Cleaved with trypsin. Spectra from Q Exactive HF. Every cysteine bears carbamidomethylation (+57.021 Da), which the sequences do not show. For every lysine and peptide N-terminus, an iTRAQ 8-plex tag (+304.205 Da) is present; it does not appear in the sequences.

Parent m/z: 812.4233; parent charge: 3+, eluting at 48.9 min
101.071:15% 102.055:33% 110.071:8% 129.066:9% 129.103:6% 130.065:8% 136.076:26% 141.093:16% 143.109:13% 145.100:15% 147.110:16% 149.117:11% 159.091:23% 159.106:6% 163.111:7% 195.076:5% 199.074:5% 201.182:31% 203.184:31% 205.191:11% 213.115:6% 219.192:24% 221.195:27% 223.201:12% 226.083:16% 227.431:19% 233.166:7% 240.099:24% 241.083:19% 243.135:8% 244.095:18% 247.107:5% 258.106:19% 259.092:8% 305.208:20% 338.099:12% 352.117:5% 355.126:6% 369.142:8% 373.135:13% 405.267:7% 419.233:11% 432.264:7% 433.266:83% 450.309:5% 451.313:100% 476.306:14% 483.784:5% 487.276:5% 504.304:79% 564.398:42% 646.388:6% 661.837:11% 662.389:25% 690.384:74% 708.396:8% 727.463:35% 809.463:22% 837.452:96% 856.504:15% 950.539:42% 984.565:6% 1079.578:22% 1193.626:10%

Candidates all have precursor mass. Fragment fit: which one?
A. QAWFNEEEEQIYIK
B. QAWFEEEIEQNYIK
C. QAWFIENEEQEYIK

Answer: C, QAWFIENEEQEYIK. Count the b and y ions that match: 7 for A, 7 for B and 12 for C.

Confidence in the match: high
Peaks accounted for: Q immonium 101.071 | E immonium 102.055 | Y immonium 136.076 | W immonium 159.091 | internal EQ-H2O 240.099 | internal EE-H2O 241.083 | internal IE 243.135 | internal EQ 258.106 | internal EE 259.092 | internal ENE-H2O 355.126 | internal ENE 373.135 | b1 433.266 | y1 451.313 | a2 476.306 | y5-H2O^2 483.784 | b2-NH3 487.276 | b2 504.304 | y2 564.398 | a3 662.389 | b3 690.384 | y3 727.463 | a4 809.463 | b4 837.452 | y4 856.504 | b5 950.539 | y5 984.565 | b6 1079.578 | b7 1193.626